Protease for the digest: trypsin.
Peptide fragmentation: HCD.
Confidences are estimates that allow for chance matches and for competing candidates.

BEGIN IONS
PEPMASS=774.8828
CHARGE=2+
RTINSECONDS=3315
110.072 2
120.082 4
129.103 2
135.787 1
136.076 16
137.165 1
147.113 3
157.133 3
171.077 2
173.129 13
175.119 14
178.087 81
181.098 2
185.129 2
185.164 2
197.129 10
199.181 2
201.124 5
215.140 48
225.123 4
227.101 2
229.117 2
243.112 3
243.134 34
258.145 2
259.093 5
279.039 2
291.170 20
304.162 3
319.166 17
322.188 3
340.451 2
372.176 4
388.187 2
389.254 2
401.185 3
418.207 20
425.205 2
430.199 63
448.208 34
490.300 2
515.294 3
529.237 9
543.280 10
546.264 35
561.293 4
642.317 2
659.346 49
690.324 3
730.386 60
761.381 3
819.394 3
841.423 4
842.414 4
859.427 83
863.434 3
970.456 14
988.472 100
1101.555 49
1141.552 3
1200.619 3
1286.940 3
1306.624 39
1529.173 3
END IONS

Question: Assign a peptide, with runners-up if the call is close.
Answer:
1. (+42.01)-ELYLEEALQNER, 99%

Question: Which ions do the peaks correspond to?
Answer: 136.076 is immonium Y; 157.133 is internal-AL-CO; 175.119 is y1; 185.129 is internal-AL; 215.140 is internal-LE-CO; 225.123 is internal-LE-H2O; 243.134 is internal-LE; 259.093 is internal-EE; 304.162 is y2; 372.176 is internal-LEE; 418.207 is y3; 430.199 is b3-H2O; 448.208 is b3; 529.237 is y4-NH3; 543.280 is b4-H2O; 546.264 is y4; 561.293 is b4; 642.317 is y5-NH3; 659.346 is y5; 730.386 is y6; 841.423 is y7-H2O; 859.427 is y7; 970.456 is y8-H2O; 988.472 is y8; 1101.555 is y9

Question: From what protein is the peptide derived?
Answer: Ethylmalonyl-CoA decarboxylase (ECHDC1, Q9NTX5), residues 272 to 283.

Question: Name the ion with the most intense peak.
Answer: Peak m/z 988.472 -> y8: the last 8 residues (EEALQNER), charge 1+.

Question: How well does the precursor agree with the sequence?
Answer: The expected m/z is 774.8807, making the error +2.8 ppm.